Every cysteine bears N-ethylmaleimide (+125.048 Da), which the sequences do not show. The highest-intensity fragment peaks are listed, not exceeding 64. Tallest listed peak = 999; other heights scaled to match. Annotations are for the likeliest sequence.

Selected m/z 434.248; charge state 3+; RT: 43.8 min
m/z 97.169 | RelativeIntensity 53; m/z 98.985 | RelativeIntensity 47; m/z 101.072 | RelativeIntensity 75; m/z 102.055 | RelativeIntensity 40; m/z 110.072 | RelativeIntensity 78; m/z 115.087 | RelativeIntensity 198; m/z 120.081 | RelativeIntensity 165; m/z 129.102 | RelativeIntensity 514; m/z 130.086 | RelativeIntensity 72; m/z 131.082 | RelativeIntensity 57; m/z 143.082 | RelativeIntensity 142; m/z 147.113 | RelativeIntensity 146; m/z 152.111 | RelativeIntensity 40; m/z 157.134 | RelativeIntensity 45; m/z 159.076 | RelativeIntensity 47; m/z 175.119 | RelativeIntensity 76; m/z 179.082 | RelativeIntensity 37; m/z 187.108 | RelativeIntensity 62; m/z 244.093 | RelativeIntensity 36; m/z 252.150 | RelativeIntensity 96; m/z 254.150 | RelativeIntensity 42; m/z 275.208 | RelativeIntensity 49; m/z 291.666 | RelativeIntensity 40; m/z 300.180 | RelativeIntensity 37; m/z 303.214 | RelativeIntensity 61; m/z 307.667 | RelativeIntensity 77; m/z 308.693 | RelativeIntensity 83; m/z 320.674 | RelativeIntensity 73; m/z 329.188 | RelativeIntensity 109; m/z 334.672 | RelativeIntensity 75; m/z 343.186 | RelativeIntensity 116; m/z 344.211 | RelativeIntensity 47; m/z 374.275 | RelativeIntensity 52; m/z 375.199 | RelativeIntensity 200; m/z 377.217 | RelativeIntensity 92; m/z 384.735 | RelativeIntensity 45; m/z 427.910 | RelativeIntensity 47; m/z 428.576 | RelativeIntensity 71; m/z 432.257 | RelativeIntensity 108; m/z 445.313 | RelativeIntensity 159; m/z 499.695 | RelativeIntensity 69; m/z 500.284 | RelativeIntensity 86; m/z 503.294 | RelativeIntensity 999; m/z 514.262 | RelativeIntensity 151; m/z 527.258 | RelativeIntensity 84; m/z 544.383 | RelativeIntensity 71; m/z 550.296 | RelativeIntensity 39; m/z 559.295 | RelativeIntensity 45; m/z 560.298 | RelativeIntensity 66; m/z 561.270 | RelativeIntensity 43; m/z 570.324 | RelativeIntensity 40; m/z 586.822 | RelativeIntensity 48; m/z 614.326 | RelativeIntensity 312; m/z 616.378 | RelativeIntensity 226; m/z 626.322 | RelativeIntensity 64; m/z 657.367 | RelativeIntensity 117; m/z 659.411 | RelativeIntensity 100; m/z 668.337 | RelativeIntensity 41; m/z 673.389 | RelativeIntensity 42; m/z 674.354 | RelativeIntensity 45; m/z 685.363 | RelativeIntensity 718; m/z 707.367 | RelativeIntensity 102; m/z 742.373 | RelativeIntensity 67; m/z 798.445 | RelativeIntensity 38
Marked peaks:
147.11,y1 +K
303.21,y2 +R
152.11,y2++
432.26,y3 +E
503.29,y4 +A
252.15,y4++
616.38,y5 +I
308.69,y5++
344.21,y6++ +A
500.28,b4
614.33,b5 +N
307.67,b5++
685.36,b6 +A
343.19,b6++
798.45,b7 +I
129.10,y1-H2O
130.09,y1-NH3
300.18,y5-NH3++
668.34,b6-NH3
334.67,b6-NH3++
657.37,a6
428.58,precursor-NH3+++
244.09,EN internal
102.06,imm. E
Possible sequences:
* TRIENAIAERK (confidence 99%)
Mods: none
Calculated mass: 1299.7259 Da
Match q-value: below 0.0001
Source protein: Eukaryotic translation initiation factor 3 subunit A (eIF3a, Q9VN25)
Organism: Drosophila melanogaster
Neutral mass: 1299.722 Da

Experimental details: In terms of species, the sample is from Drosophila melanogaster. Digest: trypsin. MS instrument: Q Exactive Plus | fragmentation: HCD.